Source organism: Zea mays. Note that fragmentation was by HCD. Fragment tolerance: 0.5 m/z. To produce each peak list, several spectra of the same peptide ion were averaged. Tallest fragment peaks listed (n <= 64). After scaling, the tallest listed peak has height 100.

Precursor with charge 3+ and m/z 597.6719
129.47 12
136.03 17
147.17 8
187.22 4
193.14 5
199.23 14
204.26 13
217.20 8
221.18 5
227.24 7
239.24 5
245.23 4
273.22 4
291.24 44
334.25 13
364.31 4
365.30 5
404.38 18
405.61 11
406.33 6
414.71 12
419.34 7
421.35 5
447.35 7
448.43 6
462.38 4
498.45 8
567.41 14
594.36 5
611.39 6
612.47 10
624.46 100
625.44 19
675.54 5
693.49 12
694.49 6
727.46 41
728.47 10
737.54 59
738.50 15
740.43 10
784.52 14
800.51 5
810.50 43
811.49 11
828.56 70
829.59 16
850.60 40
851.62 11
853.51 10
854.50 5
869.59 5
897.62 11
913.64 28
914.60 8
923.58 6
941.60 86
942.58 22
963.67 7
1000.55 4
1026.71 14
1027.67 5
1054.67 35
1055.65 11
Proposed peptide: VRLENDTIILGYISGK
Certainty: 99%
Molecular formula: C80H135N21O25; Source protein: Translation initiation factor IF-1, chloroplastic (infA, P46618); Location: 35-50; Order not shown by the fragments: V1-E4
Ion assignments:
129.47 12 n/a
136.03 17 imm Y
147.17 8 y1+
187.22 4 y2-NH3+
193.14 5 n/a
199.23 14 n/a
204.26 13 y2+
217.20 8 n/a
221.18 5 n/a
227.24 7 n/a
239.24 5 b2-NH3+
245.23 4 n/a
273.22 4 y3-H2O+
291.24 44 y3+
334.25 13 n/a
364.31 4 b6++
365.30 5 n/a
404.38 18 y4+
405.61 11 n/a
406.33 6 n/a
414.71 12 b7++
419.34 7 n/a
421.35 5 n/a
447.35 7 n/a
448.43 6 n/a
462.38 4 b8-H2O++
498.45 8 b4+
567.41 14 y5+
594.36 5 b5-H2O+
611.39 6 n/a
612.47 10 b5+
624.46 100 y6+
625.44 19 y6+ isotope
675.54 5 n/a
693.49 12 n/a
694.49 6 n/a
727.46 41 b6+
728.47 10 b6+ isotope
737.54 59 y7+
738.50 15 y7+ isotope
740.43 10 n/a
784.52 14 n/a
800.51 5 a7+
810.50 43 b7-H2O+
811.49 11 n/a
828.56 70 b7+
829.59 16 b7+ isotope
850.60 40 y8+
851.62 11 y8+ isotope
853.51 10 n/a
854.50 5 n/a
869.59 5 n/a
897.62 11 n/a
913.64 28 n/a
914.60 8 n/a
923.58 6 b8-H2O+
941.60 86 b8+
942.58 22 b8+ isotope
963.67 7 y9+
1000.55 4 n/a
1026.71 14 n/a
1027.67 5 n/a
1054.67 35 b9+
1055.65 11 b9+ isotope